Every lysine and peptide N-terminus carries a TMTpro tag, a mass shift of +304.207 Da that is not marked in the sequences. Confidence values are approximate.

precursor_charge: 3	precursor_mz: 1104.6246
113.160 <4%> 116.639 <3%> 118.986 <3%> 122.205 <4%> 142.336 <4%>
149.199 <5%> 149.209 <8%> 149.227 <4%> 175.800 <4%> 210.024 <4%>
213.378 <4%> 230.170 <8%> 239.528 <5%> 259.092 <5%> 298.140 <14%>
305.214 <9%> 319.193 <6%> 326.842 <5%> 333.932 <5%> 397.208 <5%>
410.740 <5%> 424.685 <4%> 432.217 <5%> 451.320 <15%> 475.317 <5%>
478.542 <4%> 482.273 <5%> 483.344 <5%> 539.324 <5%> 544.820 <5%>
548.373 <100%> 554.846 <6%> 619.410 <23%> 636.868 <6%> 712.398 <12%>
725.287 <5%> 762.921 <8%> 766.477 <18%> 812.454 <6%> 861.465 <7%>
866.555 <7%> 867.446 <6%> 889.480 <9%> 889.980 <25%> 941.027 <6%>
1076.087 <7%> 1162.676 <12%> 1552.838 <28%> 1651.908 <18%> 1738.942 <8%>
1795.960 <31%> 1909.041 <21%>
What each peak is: y1 (451.320); y2 (548.373); y3 (619.410); y4 (766.477); y8 (1162.676); b2 (866.555); b4 2+ (554.846); b7 2+ (712.398); b8 (1552.838); b9 (1651.908); b10 (1738.942); b11 (1795.960); b12 (1909.041); y9-H2O 2+ (636.868); b10-NH3 2+ (861.465); b11-H2O 2+ (889.480); EE internal (259.092); PAE internal (298.140); PAEV internal (397.208); cleaved tag (305.214)
Ranking:
* KEEIEGEEVSGLIQPAEVFAPK - 99%
Modifications: only the fixed ones
Calculated mass: 3310.8482 Da
Error: +1.1 ppm
Matched intensity: 66%
Bond coverage: 13 of 21
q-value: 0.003
Species: Mus musculus
Neutral mass: 3310.852 Da
Order taken from the database: K1-E2, E3-I4, E5-E7, I13-Q14, P15-V18

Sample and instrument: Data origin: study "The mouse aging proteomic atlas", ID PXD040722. Sample species: Mus musculus. Experimental condition: strain: C57BL/6J; genotype: wild type; mixed in run: ages 6, 15, 24 and 30 months. The proteins had been digested by trypsin. Note that the instrument was Orbitrap Fusion Lumos.